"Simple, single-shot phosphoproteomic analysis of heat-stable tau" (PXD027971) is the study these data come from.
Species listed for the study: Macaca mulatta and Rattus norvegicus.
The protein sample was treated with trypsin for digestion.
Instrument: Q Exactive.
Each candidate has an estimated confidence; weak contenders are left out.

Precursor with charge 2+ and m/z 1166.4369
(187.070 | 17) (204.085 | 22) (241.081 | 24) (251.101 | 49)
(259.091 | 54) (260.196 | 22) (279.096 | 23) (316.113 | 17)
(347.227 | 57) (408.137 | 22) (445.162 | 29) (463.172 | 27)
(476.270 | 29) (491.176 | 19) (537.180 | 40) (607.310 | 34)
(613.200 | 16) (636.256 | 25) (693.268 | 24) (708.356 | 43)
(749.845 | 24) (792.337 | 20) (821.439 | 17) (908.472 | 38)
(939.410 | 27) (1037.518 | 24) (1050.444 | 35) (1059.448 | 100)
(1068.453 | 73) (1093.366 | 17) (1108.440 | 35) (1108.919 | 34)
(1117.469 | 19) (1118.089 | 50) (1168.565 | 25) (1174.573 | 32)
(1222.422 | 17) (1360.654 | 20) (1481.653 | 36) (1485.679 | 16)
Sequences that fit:
  EESYES[Phospho]S[Phospho]GEHESLTMESLK	0.45
  EES[Phospho]YES[Phospho]SGEHESLTMESLK	0.30
  EES[Phospho]YESS[Phospho]GEHESLTMESLK	0.20
Precursor neutral mass: 2330.859 Da
Peaks accounted for (best match): 241.081: b2-H2O, 259.091: b2, 260.196: y2, 347.227: y3, 476.270: y4, 491.176: b4-H2O, 607.310: y5, 708.356: y6, 821.439: y7, 908.472: y8, 1037.518: y9, 1174.573: y10